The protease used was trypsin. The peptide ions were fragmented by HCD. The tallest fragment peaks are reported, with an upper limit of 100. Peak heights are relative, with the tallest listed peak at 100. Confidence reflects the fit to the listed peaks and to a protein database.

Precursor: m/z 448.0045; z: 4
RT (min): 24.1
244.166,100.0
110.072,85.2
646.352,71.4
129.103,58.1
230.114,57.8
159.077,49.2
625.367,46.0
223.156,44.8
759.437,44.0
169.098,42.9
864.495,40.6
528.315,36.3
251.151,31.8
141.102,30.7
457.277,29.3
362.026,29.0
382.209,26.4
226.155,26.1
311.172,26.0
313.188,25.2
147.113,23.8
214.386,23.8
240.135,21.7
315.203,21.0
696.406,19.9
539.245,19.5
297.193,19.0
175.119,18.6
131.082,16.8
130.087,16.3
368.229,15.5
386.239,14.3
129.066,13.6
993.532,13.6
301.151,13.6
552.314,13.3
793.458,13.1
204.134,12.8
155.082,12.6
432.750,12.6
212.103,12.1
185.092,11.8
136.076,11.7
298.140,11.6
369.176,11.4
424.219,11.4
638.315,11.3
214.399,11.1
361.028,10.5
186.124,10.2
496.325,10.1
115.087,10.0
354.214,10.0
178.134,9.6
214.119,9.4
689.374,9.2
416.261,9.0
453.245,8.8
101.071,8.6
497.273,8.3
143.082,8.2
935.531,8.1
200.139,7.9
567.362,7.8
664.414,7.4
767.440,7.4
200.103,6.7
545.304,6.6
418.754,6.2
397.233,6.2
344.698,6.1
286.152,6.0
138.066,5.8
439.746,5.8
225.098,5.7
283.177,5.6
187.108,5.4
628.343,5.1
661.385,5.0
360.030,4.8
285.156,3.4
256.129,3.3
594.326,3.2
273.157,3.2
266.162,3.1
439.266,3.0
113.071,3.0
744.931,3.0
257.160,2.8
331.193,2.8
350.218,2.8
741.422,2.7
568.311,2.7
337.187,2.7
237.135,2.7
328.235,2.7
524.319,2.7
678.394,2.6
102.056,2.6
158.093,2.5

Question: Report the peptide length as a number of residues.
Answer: 20 residues in total.

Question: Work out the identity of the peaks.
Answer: immonium E (102.056) | y(1)-H2O (129.103) | y(1)-NH3 (130.087) | a(2) (131.082) | y(1) (147.113) | b(2) (159.077) | GAA internal (200.103) | b(3)-H2O (212.103) | AAA internal (214.119) | y(2)-H2O (226.155) | b(3) (230.114) | AAP internal (240.135) | y(2) (244.166) | b(9)^3 (266.162) | a(4) (273.157) | AAAA internal (285.156) | y(3)-H2O (297.193) | PAE internal (298.140) | b(4) (301.151) | AAPA internal (311.172) | y(7)^2 (313.188) | y(3) (315.203) | KAK internal (328.235) | y(4)-H2O (368.229) | PAEA internal (369.176) | PAAAA internal (382.209) | y(4) (386.239) | y(10)-H2O^2 (439.746) | y(5) (457.277) | PAKAK internal (496.325) | y(11)^2 (497.273) | y(6) (528.315) | y(12)-H2O^2 (552.314) | y(7) (625.367) | y(8) (696.406) | y(16)^2 (744.931) | y(11) (993.532)

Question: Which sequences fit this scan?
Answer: TGAAPAKAKPAEAPAAAAPK - very high

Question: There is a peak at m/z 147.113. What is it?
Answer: Peak at m/z 147.113, assigned y(1): the last residue (K), charge 1+.

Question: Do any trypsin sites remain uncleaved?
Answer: The peptide has 1, after K7.

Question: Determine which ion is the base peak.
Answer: m/z 244.166 = y(2); the last 2 residues (PK), charge 1+.